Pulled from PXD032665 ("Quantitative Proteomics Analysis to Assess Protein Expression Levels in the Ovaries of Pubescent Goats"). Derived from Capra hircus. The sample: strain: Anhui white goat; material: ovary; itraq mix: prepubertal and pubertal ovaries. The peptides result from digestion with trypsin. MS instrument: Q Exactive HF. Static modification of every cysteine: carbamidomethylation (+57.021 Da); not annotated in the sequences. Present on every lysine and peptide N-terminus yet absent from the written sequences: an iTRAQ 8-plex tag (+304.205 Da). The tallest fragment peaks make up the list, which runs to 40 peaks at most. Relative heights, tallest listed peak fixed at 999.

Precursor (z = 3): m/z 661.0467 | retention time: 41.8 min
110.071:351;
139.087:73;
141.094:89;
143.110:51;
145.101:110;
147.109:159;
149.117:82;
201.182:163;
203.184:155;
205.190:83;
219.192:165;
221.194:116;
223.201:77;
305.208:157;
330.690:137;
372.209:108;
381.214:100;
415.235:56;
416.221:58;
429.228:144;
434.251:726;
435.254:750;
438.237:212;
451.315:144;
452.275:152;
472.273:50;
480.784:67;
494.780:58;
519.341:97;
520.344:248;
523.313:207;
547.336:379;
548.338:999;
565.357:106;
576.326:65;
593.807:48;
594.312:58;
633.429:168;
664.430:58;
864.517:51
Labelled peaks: 451.315: y1; 565.357: y2; 664.430: y3; 452.275: b1; 523.313: b2; 330.690: b3^2; 381.214: b4^2; 438.237: b5^2; 494.780: b6^2; 548.338: y2-NH3; 372.209: b4-H2O^2; 429.228: b5-H2O^2; 593.807: b8-H2O^2; 110.071: immonium H; 305.208: whole tag; 594.312: b8-H2O^2 iso1
Sequence: FAHTNIESLVNK
ID confidence: 0.99